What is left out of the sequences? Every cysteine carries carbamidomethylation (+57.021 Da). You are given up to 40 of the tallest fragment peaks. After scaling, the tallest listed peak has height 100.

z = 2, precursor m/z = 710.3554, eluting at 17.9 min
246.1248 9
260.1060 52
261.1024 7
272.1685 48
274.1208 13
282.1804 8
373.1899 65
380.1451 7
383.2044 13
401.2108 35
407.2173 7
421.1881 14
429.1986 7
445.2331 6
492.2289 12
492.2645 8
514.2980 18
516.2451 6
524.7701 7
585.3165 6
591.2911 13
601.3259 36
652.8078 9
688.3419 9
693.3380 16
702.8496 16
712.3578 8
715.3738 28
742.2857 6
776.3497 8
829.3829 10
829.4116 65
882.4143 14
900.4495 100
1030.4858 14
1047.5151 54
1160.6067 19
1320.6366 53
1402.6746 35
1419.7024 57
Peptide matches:
1) VCLFANNSLEPR	very strong, 99%
Modifications: only the fixed ones
Chemical formula: C61H98N18O19S
Monoisotopic mass: 1418.6976 Da
Matched intensity: 78%
Backbone bonds with an ion: 10 of 11
Precursor neutral mass: 1418.696 Da
Residues the ladder does not order: P11-R12
Matched peaks: y2 (272.1685) | y3 (401.2108) | y4 (514.2980) | y5 (601.3259) | y6 (715.3738) | y7 (829.4116) | y8 (900.4495) | y9 (1047.5151) | y10 (1160.6067) | y11 (1320.6366) | b2 (260.1060) | b3 (373.1899) | b5 (591.2911) | y3-H2O (383.2044) | y9-NH3 (1030.4858) | precursor (1419.7024) | internal CL-CO (246.1248) | internal CL (274.1208) | internal CLF (421.1881) | internal CLFA (492.2289)

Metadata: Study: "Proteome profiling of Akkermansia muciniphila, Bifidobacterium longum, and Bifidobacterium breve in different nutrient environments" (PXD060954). Origin (species): Akkermansia muciniphila ATCC BAA-835. Sample details: strain: ATCC BAA-835; treatment: monoculture; medium: BHI base medium; material: cell pellet; time: 24 h. The protease here was trypsin. Measurements were performed with timsTOF Pro as the instrument.